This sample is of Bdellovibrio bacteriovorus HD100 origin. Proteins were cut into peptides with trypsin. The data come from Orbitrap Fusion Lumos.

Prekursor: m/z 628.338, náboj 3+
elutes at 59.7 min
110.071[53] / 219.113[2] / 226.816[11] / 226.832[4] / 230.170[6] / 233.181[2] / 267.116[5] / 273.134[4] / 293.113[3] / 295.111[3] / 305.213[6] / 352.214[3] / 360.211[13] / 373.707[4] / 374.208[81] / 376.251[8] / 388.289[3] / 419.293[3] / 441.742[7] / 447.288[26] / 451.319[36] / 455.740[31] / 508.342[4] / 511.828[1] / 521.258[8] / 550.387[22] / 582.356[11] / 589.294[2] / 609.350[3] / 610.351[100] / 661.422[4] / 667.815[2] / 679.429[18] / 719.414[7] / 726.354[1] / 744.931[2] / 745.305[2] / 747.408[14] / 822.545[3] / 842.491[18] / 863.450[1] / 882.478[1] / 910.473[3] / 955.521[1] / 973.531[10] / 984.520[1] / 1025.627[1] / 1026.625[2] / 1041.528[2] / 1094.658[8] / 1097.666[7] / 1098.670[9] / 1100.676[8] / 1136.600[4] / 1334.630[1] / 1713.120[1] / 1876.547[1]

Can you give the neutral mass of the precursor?
Take the m/z, subtract 1.00728, multiply what remains by 3, and you get 1881.992 Da.

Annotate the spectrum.
451.319 y1
550.387 y2
679.429 y3
842.491 y4
973.531 y5
1136.600 y6
376.251 b1
447.288 b2
610.351 b3
747.408 b4
374.208 b4++
910.473 b5
455.740 b5++
521.258 b6++
661.422 y3-H2O
955.521 y5-H2O
419.293 a2
582.356 a3
719.414 a4
882.478 a5
267.116 int. YM-CO
293.113 int. YE
295.111 int. YM
110.071 immonium H
305.213 whole tag

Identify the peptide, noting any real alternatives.
[+304.2071]-AAYHYMYEVK[+304.2071], firm

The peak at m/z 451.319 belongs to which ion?
The identity of the m/z 451.319 peak is y1: the last residue (K), charge 1+.